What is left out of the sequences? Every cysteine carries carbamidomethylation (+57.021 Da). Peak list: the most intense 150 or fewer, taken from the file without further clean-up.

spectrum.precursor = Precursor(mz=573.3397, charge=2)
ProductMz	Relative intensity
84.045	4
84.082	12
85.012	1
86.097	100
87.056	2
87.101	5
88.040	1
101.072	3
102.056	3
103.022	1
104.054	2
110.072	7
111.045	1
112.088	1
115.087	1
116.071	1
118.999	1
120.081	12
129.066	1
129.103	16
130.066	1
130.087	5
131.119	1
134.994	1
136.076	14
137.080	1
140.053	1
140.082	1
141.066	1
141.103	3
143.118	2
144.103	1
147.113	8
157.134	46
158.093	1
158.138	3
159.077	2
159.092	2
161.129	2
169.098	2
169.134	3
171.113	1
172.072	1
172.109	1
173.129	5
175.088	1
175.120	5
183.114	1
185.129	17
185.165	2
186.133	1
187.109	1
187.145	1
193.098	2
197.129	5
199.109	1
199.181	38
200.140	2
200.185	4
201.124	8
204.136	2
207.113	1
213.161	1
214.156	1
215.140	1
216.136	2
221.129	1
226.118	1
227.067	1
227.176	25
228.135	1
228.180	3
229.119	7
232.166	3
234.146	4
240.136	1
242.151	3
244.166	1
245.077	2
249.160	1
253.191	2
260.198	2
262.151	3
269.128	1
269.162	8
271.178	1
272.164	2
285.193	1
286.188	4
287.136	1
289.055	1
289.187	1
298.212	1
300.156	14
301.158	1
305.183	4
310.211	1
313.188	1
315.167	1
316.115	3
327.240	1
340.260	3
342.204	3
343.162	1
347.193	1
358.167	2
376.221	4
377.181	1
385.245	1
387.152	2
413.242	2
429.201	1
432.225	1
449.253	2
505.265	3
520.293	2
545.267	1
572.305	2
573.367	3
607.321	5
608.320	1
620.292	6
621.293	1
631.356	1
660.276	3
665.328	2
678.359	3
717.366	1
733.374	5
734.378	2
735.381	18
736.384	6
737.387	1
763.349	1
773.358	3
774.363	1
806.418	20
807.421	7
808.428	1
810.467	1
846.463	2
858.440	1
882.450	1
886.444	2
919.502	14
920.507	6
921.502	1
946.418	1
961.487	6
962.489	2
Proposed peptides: {"LIIAGASAYPR(+14.02)": "55%", "other": "45%"}
Identified fragments: 86.10: imm. L/I; 157.13: internal-IA-28; 199.18: a2; 227.18: b2; 806.42: y8; 735.38: y7; 185.13: internal-IA; 919.50: y9; 136.08: imm. Y; 269.16: y2-17; 807.42: y8 M+1; 920.51: y9 M+1; 736.38: y7 M+1; 607.32: y5; 87.10: imm. L/I M+1; 286.19: y2; 200.19: a2 M+1; 242.15: internal-IAG; 158.14: internal-IA-28 M+1; 101.07: internal-AG-28; 228.18: b2 M+1; 678.36: y6; 340.26: b3; 520.29: y4; 449.25: y3; 159.08: internal-AS; 432.23: y3-17; 298.21: internal-IIA; 737.39: y7 M+2; 313.19: internal-IAGA; 808.43: y8 M+2; 921.50: y9 M+2; 172.11: y1-17; 186.13: internal-IA M+1; 608.32: y5 M+1; 129.07: internal-AG; 137.08: imm. Y M+1; 287.14: internal-AGAS; 717.37: y7-18; 141.07: internal-AS-18

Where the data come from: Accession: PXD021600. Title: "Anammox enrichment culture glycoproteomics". The study's record names Candidatus Kuenenia stuttgartensis and Candidatus Brocadia sapporoensis. Sample conditions: material: enrichment culture biomass. The protease used was trypsin. Spectra from Q Exactive, fragmentation method HCD.